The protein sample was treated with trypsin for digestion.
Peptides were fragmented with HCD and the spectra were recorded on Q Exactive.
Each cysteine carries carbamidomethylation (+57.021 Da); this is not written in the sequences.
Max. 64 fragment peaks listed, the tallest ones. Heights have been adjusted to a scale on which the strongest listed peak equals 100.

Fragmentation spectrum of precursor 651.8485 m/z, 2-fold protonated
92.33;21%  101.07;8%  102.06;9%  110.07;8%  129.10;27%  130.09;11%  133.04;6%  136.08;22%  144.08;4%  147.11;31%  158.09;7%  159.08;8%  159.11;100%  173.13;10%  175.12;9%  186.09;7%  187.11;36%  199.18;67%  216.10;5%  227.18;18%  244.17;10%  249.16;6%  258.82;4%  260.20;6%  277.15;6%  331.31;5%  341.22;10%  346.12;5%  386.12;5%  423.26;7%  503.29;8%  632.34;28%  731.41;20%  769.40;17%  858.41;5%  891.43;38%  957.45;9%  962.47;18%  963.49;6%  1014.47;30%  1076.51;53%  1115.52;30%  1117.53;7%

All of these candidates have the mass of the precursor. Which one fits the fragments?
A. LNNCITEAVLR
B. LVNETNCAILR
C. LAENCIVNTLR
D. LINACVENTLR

Option D, LINACVENTLR.

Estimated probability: 99%
Annotated peaks: 175.12 (y1), 503.29 (y4), 632.34 (y5), 731.41 (y6), 891.43 (y7), 962.47 (y8), 1076.51 (y9), 227.18 (b2), 341.22 (b3), 158.09 (y1-NH3), 199.18 (a2), 102.06 (Imm-E), 133.04 (Imm-C(cam))